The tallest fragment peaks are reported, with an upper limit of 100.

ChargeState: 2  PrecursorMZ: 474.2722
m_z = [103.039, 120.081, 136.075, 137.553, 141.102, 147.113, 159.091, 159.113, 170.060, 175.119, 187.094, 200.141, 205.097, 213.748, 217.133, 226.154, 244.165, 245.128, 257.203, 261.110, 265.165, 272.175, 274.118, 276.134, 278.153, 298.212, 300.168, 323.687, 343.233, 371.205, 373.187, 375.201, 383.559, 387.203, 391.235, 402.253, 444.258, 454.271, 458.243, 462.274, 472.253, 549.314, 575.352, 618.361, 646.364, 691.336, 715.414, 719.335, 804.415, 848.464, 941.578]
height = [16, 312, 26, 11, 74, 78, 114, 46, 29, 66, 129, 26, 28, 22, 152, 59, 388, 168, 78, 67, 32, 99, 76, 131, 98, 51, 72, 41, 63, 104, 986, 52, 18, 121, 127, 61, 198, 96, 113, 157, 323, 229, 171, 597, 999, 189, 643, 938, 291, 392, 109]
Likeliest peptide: VSWLALMK (confident)
Molecular formula: C45H74N10O10S | Mass error: -1.2 ppm | Cleavages seen: 6 of 7 | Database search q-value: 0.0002 | Precursor neutral mass: 946.530 Da
Fragment annotation: 147.113 = y1; 159.091 = imm. W; 159.113 = a2; 278.153 = y2; 298.212 = internal-LAL; 371.205 = internal-WLA; 373.187 = b3; 387.203 = internal-SWL; 391.235 = y3; 458.243 = internal-SWLA; 462.274 = y4; 575.352 = y5; 848.464 = y7

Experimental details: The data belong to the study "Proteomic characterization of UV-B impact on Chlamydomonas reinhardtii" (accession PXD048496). Biological source: Chlamydomonas reinhardtii. Conditions of this sample: material: cells, membrane-enriched pellet; treatment: control (UV-B blocked); time: 16 h; medium: High Salt Medium. Proteins were subjected to digestion with trypsin. Spectra from Q Exactive HF.